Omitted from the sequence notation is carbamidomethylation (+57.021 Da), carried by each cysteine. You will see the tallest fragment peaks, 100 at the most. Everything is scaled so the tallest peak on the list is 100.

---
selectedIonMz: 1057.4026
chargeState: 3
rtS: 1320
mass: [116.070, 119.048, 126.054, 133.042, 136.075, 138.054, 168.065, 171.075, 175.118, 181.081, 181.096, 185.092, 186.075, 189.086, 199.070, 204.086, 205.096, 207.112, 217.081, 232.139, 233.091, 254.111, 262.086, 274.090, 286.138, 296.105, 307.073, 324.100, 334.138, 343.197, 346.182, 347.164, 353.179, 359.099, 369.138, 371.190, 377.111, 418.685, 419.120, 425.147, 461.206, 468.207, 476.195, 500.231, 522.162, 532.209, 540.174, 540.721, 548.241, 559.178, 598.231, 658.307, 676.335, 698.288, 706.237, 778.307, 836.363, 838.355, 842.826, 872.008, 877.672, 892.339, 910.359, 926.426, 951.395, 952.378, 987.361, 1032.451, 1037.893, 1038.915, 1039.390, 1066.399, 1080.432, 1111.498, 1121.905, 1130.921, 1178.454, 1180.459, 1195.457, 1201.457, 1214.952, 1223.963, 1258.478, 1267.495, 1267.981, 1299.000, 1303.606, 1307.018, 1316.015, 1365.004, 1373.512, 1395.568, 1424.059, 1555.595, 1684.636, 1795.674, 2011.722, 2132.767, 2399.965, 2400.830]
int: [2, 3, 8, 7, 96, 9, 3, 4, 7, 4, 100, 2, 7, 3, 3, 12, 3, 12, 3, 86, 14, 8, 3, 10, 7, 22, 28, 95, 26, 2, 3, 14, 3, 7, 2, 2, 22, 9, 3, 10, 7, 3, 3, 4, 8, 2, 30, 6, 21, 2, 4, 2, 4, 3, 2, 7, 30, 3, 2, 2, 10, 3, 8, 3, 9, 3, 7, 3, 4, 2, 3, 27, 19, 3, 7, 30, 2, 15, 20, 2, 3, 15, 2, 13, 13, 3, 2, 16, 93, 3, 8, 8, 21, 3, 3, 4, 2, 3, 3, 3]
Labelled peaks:
175.118 y(1)
232.139 y(2)
347.164 y(3)
461.206 y(4)
548.241 y(5)
676.335 y(6)
836.363 y(7)
418.685 y(7)++
951.395 y(8)
476.195 y(8)++
1080.432 y(9)
540.721 y(9)++
1195.457 y(10)
598.231 y(10)++
1395.568 y(12)
698.288 y(12)++
1555.595 y(13)
778.307 y(13)++
1684.636 y(14)
842.826 y(14)++
987.361 y(16)++
1037.893 y(17)++
1066.399 y(18)++
1130.921 y(19)++
1180.459 y(20)++
1223.963 y(21)++
1267.495 y(22)++
1316.015 y(23)++
1373.512 y(24)++
1424.059 y(25)++
324.100 b(2)
425.147 b(3)
540.174 b(4)
910.359 b(8)
1039.390 b(9)
532.209 y(9)-NH3++
1178.454 y(10)-NH3
1795.674 y(15)-H2O
1121.905 y(19)-H2O++
1214.952 y(21)-H2O++
1258.478 y(22)-H2O++
1307.018 y(23)-H2O++
1365.004 y(24)-NH3++
522.162 b(4)-H2O
706.237 b(6)-H2O
892.339 b(8)-H2O
296.105 a(2)
185.092 internal PS
189.086 internal TD-CO
199.070 internal TD-H2O
217.081 internal TD
262.086 internal CT
286.138 internal VEG
359.099 internal CTD-H2O
371.190 internal PSSV
377.111 internal CTD
419.120 internal CEE
500.231 internal PSSVE
133.042 imm C(cam)
136.075 imm Y
Top hit: YCTDPSSVEGTCEECSIDEDCKSNN[Deamidated]GR (98%)
Mass error: +0.2 ppm | Matched intensity: 73% | Bond coverage: 23 of 26 | Protein match: Uromodulin (UMOD, P07911) | Protein's organism: Homo sapiens | Measured neutral mass: 3169.186 Da

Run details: The origin of the sample is Homo sapiens. Conditions of this sample: material: urine; clinical group: healthy; extract: protein fraction (ultrafiltration retentate, digested); fraction: fraction 3-5; method: LC-MS/MS, Q Exactive. Precursor fragmentation: HCD.